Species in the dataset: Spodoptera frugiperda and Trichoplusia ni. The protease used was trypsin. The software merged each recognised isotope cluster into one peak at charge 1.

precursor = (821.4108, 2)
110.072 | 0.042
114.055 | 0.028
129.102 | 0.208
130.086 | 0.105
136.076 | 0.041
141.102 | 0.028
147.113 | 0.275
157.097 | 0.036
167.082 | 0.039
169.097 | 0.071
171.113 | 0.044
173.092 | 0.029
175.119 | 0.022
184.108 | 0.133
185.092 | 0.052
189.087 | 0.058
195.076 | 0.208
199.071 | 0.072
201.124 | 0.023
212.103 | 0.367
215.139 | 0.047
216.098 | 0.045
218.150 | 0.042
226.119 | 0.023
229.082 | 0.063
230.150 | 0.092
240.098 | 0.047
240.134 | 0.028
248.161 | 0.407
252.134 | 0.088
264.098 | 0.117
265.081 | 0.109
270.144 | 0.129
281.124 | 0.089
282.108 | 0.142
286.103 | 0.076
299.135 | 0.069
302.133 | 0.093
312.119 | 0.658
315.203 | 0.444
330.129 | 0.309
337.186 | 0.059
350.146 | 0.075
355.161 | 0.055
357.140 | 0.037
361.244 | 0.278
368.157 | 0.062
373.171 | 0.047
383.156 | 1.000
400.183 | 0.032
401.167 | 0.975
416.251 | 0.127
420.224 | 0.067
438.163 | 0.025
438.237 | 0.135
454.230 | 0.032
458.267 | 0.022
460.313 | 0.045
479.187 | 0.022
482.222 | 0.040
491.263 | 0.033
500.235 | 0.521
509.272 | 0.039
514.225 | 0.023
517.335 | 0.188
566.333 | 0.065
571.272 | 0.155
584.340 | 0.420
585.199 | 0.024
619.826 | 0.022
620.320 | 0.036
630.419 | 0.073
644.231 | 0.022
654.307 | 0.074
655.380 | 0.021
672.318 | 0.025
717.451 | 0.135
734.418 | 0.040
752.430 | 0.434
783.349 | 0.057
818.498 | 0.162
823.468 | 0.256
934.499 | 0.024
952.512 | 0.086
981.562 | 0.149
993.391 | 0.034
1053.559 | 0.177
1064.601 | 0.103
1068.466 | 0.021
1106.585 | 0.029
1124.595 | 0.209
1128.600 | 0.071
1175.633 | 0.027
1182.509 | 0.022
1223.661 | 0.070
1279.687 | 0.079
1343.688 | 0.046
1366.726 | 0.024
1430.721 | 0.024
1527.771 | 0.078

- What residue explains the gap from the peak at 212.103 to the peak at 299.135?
  Spacing 87.032 -> serine (S), residue mass 87.032.

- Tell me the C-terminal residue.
  Lysine (K)

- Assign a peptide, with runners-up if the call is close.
  NPSSQM[Oxidation]YTSLGVITK
Confidence: 0.99

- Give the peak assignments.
  129.102 y1-H2O, 130.086 y1-NH3, 136.076 immonium Y, 147.113 y1, 184.108 a2, 195.076 b2-NH3, 212.103 b2, 230.150 y2-H2O, 248.161 y2, 281.124 b3-H2O, 282.108 b3-NH3, 299.135 b3, 361.244 y3, 368.157 b4-H2O, 400.183 int(PSSQ), 460.313 y4, 514.225 b5, 517.335 y5, 619.826 y11-H2O++, 620.320 y11-NH3++, 630.419 y6, 644.231 b6-NH3, 717.451 y7, 818.498 y8, 981.562 y9, 1064.601 y10-CH4SO, 1128.600 y10, 1182.509 b11, 1279.687 y12-CH4SO, 1343.688 y12, 1366.726 y13-CH4SO, 1430.721 y13, 1527.771 y14

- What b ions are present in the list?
  b2, b3, b5 and b11.

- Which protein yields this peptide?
  Ribosome biogenesis protein NSA2 homolog (SFRICE_027142, A0A2H1WQN3, Spodoptera frugiperda), residues 201 to 215 (not unique: other genes encoding it, 2).

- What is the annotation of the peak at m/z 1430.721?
  For m/z 1430.721, the assignment is y13: the last 13 residues (SSQMYTSLGVITK), charge 1+.

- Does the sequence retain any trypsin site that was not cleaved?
  None.